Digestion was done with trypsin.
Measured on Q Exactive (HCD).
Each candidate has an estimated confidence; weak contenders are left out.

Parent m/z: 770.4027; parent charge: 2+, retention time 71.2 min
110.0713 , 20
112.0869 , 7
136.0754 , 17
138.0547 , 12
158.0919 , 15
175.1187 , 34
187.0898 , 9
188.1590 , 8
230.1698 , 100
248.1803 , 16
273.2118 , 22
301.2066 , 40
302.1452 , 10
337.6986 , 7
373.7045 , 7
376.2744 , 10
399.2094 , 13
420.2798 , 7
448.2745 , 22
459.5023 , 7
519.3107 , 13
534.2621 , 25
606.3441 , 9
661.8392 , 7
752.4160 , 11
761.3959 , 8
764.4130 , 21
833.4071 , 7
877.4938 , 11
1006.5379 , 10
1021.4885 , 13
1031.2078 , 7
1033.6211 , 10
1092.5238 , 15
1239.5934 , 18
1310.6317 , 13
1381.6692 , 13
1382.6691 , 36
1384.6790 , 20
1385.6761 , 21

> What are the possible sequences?
[TMT6plex]-AFASTGLESGASGR
Probability correct: 99%

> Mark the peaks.
175.1187 y1 | 534.2621 y6 | 833.4071 y9 | 1021.4885 y11 | 1092.5238 y12 | 1239.5934 y13 | 301.2066 b1 | 448.2745 b2 | 519.3107 b3 | 606.3441 b4 | 764.4130 b6 | 877.4938 b7 | 1006.5379 b8 | 158.0919 y1-NH3 | 302.1452 y3-NH3 | 273.2118 a1 | 420.2798 a2 | 761.3959 parent-H2O(2+) | 112.0869 imm R-NH3 | 230.1698 whole tag

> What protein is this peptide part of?
Transcription factor Gibbin (Ahdc1, Q6PAL7), residues 797 to 810.

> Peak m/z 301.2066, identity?
m/z 301.2066: b1, the first residue (A), charge 1+.

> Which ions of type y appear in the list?
y1, y6, y9, y11, y12 and y13.

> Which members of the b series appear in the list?
b1, b2, b3, b4, b6, b7 and b8.